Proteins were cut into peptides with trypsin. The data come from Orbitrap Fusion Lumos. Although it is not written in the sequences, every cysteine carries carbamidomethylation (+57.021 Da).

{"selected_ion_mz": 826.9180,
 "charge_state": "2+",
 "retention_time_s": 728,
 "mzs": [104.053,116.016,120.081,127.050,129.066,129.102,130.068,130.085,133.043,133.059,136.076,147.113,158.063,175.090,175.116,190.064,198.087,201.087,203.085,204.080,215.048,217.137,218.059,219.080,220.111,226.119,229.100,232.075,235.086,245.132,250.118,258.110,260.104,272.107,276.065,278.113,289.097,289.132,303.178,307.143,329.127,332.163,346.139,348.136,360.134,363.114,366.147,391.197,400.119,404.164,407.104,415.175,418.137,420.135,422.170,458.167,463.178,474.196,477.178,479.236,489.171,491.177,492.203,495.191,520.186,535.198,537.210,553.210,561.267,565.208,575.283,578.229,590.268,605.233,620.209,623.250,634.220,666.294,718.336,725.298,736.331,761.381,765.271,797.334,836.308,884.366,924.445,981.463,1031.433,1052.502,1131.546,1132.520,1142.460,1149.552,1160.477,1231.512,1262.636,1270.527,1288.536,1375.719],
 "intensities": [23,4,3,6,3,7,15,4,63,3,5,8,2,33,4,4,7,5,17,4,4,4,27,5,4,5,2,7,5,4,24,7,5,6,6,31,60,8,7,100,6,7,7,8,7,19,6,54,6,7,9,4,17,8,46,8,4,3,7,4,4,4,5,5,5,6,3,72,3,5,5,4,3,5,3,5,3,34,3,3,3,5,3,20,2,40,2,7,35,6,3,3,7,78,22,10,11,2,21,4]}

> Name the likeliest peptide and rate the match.
NYLLPAGYSLEEQR
Match confidence: near certain
Other candidates: nothing close

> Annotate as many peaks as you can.
- y1, 175.116
- y2, 303.178
- y4, 561.267
- y6, 761.381
- y7, 924.445
- y8, 981.463
- y9, 1052.502
- y10, 1149.552
- y10^2+, 575.283
- y11, 1262.636
- y12, 1375.719
- b2, 278.113
- b3, 391.197
- y10-H2O, 1131.546
- y10-NH3, 1132.520
- b2-H2O, 260.104
- a2, 250.118
- internal PAG, 226.119
- Y immonium, 136.076

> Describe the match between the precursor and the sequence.
The m/z should be 826.9176 in theory, so the error is +0.5 ppm.

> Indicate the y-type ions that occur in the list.
y1, y2, y4, y6, y7, y8, y9, y10, y11 and y12.

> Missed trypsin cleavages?
No missed sites.